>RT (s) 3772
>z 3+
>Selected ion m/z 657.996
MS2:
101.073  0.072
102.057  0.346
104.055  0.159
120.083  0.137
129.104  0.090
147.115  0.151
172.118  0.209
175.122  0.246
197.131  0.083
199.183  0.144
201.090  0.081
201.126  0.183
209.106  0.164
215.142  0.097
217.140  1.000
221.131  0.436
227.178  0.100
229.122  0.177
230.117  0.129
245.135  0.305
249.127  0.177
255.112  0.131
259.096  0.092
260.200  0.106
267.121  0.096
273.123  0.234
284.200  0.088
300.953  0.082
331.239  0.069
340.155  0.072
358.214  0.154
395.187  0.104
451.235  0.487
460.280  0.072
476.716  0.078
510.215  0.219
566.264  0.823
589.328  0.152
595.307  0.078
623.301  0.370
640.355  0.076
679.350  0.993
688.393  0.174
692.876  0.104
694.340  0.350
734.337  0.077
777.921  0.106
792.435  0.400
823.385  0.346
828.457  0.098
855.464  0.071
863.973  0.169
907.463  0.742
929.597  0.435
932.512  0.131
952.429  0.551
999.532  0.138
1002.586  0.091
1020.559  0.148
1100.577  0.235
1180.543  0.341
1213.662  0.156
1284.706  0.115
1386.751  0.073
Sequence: AHWDIAEELDILDFER
Est. probability: 0.99
Theoretical neutral mass: 1970.9374 Da; Explained intensity: 54%; Residues the ladder does not order: A1-H2, F14-E15
Ions assigned:
175.122  y1
451.235  y3
566.264  y4
679.350  y5
792.435  y6
907.463  y7
209.106  b2
395.187  b3
510.215  b4
623.301  b5
694.340  b6
823.385  b7
952.429  b8
476.716  b8^2
1180.543  b10
595.307  a5
199.183  int IL-CO
201.090  int AE
201.126  int DI-CO
227.178  int IL
229.122  int DI
259.096  int EE
102.057  immonium E
120.083  immonium F

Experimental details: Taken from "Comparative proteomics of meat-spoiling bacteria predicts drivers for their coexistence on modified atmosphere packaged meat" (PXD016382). Sample conditions: material: bacterial cells; medium: meat simulation medium; time: exponential growth phase. The protease used was trypsin. Mass spectrometer: Q Exactive HF-X. Fragmentation method: HCD.